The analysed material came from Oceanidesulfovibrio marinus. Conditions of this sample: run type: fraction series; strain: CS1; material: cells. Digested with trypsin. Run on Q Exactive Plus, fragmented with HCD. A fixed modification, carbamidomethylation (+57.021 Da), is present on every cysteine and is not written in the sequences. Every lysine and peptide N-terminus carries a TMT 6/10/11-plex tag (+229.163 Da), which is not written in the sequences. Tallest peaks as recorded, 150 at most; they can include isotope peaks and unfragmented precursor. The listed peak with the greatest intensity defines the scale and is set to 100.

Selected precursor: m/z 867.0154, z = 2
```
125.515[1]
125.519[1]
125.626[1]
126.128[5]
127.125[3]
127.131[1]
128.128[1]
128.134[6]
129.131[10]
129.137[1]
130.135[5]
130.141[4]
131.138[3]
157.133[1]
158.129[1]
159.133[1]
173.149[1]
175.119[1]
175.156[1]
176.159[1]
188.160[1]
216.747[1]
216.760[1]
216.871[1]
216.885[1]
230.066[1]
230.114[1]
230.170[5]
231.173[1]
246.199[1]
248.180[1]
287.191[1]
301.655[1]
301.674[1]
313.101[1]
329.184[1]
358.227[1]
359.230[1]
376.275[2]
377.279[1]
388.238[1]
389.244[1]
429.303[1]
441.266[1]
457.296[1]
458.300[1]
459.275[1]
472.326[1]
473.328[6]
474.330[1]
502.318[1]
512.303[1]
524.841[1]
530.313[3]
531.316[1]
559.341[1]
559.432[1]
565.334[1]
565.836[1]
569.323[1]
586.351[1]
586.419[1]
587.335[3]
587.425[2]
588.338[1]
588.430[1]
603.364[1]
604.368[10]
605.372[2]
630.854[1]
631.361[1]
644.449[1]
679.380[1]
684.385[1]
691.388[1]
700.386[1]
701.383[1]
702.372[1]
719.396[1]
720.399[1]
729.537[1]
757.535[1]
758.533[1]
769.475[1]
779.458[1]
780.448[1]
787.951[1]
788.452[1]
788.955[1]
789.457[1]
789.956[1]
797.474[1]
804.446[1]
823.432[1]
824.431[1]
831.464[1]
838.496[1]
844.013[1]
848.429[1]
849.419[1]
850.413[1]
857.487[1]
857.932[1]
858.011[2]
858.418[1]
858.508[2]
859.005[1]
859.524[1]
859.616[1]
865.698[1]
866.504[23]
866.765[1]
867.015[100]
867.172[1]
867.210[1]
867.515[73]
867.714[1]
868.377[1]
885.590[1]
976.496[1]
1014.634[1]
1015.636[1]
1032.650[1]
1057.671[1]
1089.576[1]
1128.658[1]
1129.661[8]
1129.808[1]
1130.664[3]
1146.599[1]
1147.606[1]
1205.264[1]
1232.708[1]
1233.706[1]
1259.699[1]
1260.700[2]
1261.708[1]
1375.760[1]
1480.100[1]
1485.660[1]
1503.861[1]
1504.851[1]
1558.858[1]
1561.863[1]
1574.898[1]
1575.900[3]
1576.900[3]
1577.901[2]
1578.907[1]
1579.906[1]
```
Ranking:
#1 KGLQEDMPK [99%]
Modified residues: only the fixed ones; Formula: C68[13C]12H136N15[15N]3O21S; Calculated mass: 1732.0162 Da; Precursor mass error: +0.0 ppm; Bonds covered: 8 of 8; From protein: Glycine betaine ABC transporter substrate-binding protein (DQK91_03140, A0A6P1ZJF1); Species: Oceanidesulfovibrio marinus; Neutral mass: 1732.016 Da; Order taken from the database: none
Peaks accounted for:
* 867.015 = precursor++
* 867.515 = precursor++ isotope
* 129.131 = reporter ion
* 604.368 = y3
* 1129.661 = b6
* 473.328 = y2
* 128.134 = reporter ion
* 230.170 = cleaved tag
* 126.128 = reporter ion
* 130.135 = reporter ion
* 130.141 = reporter ion
* 127.125 = reporter ion
* 131.138 = reporter ion
* 1130.664 = b6 isotope
* 587.425 = b1
* 376.275 = y1
* 1260.700 = b7
* 605.372 = y3 isotope
* 858.508 = precursor-H2O++ isotope
* 858.011 = precursor-H2O++
* 565.334 = b6++
* 1146.599 = y8
* 719.396 = y4
* 565.836 = b6++ isotope
* 1014.634 = b5
* 1261.708 = b7 isotope
* 757.535 = b3
* 474.330 = y2 isotope
* 630.854 = b7++
* 885.590 = b4
* 1147.606 = y8 isotope
* 128.128 = reporter ion
* 127.131 = reporter ion
* 702.372 = y4-NH3
* 644.449 = b2
* 129.137 = reporter ion
* 701.383 = y4-H2O
* 859.005 = precursor-H2O++ 2nd isotope
* 588.430 = b1 isotope
* 559.432 = a1
* 231.173 = cleaved tag isotope
* 631.361 = b7++ isotope
* 377.279 = y1 isotope
* 1015.636 = b5 isotope
* 679.380 = b8++
* 720.399 = y4 isotope
* 976.496 = y6
* 1089.576 = y7
* 729.537 = a3
* 758.533 = b3 isotope
* 1232.708 = a7
* 1233.706 = a7 isotope